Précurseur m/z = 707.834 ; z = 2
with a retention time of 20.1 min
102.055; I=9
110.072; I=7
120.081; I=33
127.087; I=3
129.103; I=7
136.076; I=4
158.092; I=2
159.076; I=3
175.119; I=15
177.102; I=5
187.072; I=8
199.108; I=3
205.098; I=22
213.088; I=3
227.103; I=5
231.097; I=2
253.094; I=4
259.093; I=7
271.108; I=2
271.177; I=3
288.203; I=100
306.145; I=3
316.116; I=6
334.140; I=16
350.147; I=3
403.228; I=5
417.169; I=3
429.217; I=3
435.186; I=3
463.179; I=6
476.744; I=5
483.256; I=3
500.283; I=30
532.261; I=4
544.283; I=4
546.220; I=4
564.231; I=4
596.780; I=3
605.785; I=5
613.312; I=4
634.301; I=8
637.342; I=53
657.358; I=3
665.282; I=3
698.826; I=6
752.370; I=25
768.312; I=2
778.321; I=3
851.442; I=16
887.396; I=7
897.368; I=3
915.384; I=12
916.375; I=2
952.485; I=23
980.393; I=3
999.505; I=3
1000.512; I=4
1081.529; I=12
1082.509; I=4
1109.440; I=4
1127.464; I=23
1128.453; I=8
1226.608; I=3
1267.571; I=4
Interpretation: FGEETVDHPDIR [0.99]
PTMs: none
Formula: C61H91N17O22
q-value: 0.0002
Protein: Uncharacterized protein (ANACAC_01344, B0MCQ2)
Position in protein: 120-131
Species: Anaerostipes caccae
Order taken from the database: none
Annotation:
y2	288.203
y5	637.342
imm(F)	120.081
y4	500.283
y6	752.370
b10	1127.464
y8	952.485
b2	205.098
y7	851.442
b3	334.140
y1	175.119
y9	1081.529
b8	915.384
imm(E)	102.055
y11^2+	634.301
int. GE	187.072
int. EE	259.093
a8	887.396
imm(H)	110.072
prec-H2O^2+	698.826
int. GEE	316.116
b4	463.179
a2	177.102
y10^2+	605.785
y8^2+	476.744
y3	403.228
b5	564.231
int. DH	253.094
b5-H2O	546.220
y9-H2O^2+	532.261
int. PD	213.088
b7	778.321
a3	306.145
y2-NH3	271.177
y10-H2O^2+	596.780
a4	435.186
y4-NH3	483.256
int. GE-CO	159.076
b8-H2O	897.368
int. DHP	350.147
y1-NH3	158.092
int. ET	231.097

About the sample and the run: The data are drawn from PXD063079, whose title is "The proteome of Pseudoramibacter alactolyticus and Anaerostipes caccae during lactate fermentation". The study's record names Anaerostipes caccae and Pseudoramibacter alactolyticus. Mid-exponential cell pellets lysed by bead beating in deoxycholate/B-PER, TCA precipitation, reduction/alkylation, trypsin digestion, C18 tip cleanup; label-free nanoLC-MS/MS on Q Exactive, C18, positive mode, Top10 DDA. Conditions of this sample: material: cells; time: mid-exponential phase. The digestion used trypsin. The measurements used Q Exactive as the mass spectrometer and HCD for fragmentation.